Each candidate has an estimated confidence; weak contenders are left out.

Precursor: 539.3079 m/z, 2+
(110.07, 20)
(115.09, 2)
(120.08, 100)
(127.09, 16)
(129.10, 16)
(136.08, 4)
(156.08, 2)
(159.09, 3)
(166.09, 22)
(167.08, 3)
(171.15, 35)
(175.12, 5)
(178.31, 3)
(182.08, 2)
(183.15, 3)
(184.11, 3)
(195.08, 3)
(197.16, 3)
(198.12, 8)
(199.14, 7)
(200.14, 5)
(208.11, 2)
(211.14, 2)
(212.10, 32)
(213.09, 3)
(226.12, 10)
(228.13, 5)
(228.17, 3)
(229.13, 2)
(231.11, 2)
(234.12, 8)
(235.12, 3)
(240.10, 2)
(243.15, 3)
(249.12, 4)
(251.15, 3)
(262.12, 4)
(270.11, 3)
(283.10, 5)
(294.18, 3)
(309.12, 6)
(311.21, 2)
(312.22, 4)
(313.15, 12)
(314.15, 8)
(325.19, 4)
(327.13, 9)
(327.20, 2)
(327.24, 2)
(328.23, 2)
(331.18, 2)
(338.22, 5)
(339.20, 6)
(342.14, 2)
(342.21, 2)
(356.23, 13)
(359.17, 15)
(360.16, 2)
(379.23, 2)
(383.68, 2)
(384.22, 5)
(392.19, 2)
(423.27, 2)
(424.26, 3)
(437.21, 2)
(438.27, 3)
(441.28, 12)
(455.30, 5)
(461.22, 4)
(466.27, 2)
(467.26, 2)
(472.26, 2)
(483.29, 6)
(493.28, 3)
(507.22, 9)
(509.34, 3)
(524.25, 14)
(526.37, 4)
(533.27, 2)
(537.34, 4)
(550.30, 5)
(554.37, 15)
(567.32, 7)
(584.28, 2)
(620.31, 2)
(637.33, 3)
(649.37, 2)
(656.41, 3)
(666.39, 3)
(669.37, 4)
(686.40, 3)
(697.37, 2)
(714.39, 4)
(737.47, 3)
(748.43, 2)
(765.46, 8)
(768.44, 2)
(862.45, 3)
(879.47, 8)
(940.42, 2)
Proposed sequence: VVKNLPNFF
How sure: 99%
Close rivals: nothing close
Theoretical neutral mass: 1076.6019 Da; Precursor mass error: -0.6 ppm; Share of listed intensity explained: 59%; Specificity: one end was not made by the enzyme
Peak identities:
  120.08 Imm-F
  166.09 y1
  171.15 a2
  183.15 int. LP-28
  184.11 int. PN-28
  199.14 b2
  200.14 int. NL-28
  211.14 int. LP
  212.10 int. PN
  228.13 int. NL
  228.17 int. VK
  234.12 int. NF-28
  243.15 int. KN
  262.12 int. NF
  313.15 y2
  325.19 int. NLP
  327.24 b3
  342.21 int. VKN
  356.23 int. KNL
  359.17 int. PNF
  423.27 b4-18
  424.26 b4-17
  441.28 b4
  455.30 int. VKNL
  472.26 int. LPNF
  507.22 y4-17
  524.25 y4
  526.37 a5
  537.34 b5-17
  554.37 b5
  620.31 y5-17
  637.33 y5
  737.47 a7
  748.43 b7-17
  765.46 b7
  862.45 y7-17
  879.47 y7

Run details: Source organism: Scylla paramamosain. enzyme=trypsin. Mass spectrometer Orbitrap Fusion Lumos, fragmentation HCD.